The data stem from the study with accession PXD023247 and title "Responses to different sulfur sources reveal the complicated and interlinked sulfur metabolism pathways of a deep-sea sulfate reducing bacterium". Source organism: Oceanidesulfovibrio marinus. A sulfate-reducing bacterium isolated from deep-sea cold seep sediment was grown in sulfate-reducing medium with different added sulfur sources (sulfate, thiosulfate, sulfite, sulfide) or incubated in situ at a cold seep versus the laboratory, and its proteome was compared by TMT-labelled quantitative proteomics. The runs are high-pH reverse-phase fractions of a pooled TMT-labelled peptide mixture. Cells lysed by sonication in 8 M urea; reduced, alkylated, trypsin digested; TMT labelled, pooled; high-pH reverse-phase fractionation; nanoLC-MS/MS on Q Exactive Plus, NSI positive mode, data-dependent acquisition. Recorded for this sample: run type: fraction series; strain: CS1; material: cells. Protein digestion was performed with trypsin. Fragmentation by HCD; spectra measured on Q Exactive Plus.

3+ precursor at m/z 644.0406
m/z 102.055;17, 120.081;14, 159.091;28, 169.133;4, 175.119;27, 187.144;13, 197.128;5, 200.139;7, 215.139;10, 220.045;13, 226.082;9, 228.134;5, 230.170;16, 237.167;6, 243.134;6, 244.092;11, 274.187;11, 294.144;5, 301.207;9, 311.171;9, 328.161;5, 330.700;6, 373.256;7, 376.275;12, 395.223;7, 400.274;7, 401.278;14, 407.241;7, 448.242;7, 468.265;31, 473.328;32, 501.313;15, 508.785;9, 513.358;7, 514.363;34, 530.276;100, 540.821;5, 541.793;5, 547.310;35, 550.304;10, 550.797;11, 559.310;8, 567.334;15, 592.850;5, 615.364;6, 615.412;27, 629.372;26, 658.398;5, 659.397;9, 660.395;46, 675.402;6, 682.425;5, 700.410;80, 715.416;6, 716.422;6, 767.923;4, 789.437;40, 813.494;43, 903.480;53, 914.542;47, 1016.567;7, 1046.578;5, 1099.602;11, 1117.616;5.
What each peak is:
700.410	y6
903.480	b6
914.542	y8
660.395	b4
813.494	y7
789.437	b5
547.310	b3
175.119	y1
629.372	y5
102.055	imm. E
230.170	intact tag
501.313	y4
187.144	LT-CO internal
1099.602	b8-H2O
274.187	y2
244.092	EN internal
215.139	LT internal
226.082	EN-H2O internal
1016.567	b7
373.256	y3
448.242	b2
200.139	NL-CO internal
243.134	LE internal
197.128	LT-H2O internal
228.134	NL internal
1117.616	b8
328.161	AQQ internal
Assignment: [TMT6plex]-MSVLENLTIAQQVVR - 99%
PTMs: a TMT 6/10/11-plex tag on the N-terminus; Error: +4.1 ppm; Cleavages seen: 13 of 14; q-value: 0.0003; From protein: Amino acid ABC transporter ATP-binding protein (DQK91_19220, A0A6P1ZD02); Protein's organism: Oceanidesulfovibrio marinus; Stretches of unproven order: M1-S2